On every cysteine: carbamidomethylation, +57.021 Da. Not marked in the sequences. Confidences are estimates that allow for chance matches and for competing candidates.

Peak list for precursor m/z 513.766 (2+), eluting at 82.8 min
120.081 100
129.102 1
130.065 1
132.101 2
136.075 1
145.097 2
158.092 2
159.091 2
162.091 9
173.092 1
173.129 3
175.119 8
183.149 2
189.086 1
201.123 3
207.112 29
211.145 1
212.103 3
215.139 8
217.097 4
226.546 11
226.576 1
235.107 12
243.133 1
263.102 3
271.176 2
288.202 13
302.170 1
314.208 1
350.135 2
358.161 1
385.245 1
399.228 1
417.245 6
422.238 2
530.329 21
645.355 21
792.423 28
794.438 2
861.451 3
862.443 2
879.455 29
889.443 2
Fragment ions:
- y1 +R, 175.12
- y2 +I, 288.20
- y3 +E, 417.25
- y4 +I, 530.33
- y5 +D, 645.36
- y6 +F, 792.42
- y7 +S, 879.46
- b2 +FS, 235.11
- y1-NH3, 158.09
- y2-NH3, 271.18
- y7-H2O, 861.45
- b2-H2O, 217.10
- a2, 207.11
- internal IE-CO, 215.14
- internal IE, 243.13
- internal FD, 263.10
- internal SFD, 350.14
- internal DIE, 358.16
- imm F, 120.08
First choice: FSFDIEIR
How sure: 0.99
Theoretical neutral mass: 1025.5182 Da; Bonds covered: 7 of 7; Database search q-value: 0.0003; Protein: NADH-quinone oxidoreductase subunit NuoF (CBS1_03035, A0ABX5QRD5); Taxon: Fervidobacterium changbaicum; Specificity: one end was not made by the enzyme; Stretches of unproven order: none

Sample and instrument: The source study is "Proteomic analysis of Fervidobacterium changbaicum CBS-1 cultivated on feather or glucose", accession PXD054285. The sample derives from Fervidobacterium changbaicum. Comparative shotgun proteomics of the thermophilic bacterium Fervidobacterium changbaicum CBS-1 grown anaerobically on chicken feather or glucose as sole carbon source. Cellular proteome and exoproteome were analysed to find enzymes involved in feather keratin degradation. Protease: trypsin. Recorded on Orbitrap Exploris 480.